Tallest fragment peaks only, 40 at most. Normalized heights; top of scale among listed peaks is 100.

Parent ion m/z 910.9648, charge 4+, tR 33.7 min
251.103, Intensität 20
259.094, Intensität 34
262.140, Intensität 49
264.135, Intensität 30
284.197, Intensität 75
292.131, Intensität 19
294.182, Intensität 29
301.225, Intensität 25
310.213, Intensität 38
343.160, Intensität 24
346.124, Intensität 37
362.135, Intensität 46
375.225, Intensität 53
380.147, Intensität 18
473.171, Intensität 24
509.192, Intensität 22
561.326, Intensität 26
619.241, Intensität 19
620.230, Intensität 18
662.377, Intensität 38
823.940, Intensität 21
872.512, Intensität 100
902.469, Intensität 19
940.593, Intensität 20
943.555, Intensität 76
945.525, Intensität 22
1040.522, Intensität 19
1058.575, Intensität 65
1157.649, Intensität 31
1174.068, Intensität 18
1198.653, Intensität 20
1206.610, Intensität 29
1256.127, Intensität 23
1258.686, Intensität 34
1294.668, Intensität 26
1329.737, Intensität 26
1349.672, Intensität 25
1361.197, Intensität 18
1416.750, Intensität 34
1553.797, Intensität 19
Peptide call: GILQYSEEPIVSIDQKGDDHSATVDAPLTSVIDK
Estimated probability: 0.90
Modifications: none
Calculated monoisotopic mass: 3639.8156 Da
Error: +4.0 ppm
Cleavages seen: 16 of 33
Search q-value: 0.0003
Species: Nitrospira moscoviensis
Residues whose order the peaks leave open: G1-L3, Q4-E8, P9-I10, S12-D19, P27-L28, S30-V31, D33-K34
Labelled peaks: 262.140: y2, 375.225: y3, 561.326: y5, 662.377: y6, 872.512: y8, 943.555: y9, 1058.575: y10, 1157.649: y11, 1258.686: y12, 1329.737: y13, 1416.750: y14, 1553.797: y15, 1206.610: y23^2, 1256.127: y24^2, 1361.197: y26^2, 284.197: b3, 1349.672: b25^2, 1040.522: y20-NH3^2, 251.103: internal YS, 259.094: internal EE, 264.135: internal QY-CO, 292.131: internal QY, 310.213: internal PIV, 346.124: internal SEE, 362.135: internal YSE-H2O, 380.147: internal YSE, 509.192: internal YSEE

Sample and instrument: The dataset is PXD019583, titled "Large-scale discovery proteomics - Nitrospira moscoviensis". Origin (species): Nitrospira moscoviensis. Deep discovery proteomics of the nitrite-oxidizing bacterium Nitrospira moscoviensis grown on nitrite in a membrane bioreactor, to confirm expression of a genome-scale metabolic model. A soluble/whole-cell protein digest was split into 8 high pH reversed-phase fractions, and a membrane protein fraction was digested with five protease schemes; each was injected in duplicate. Sample details: strain: M-1; genome: NZ_CP011801.1; material: cells; medium: NOB mineral salts medium with nitrite; setting: membrane bioreactor, steady state; extract: membrane protein fraction (DDM solubilised). Protease: trypsin. MS instrument: Q Exactive.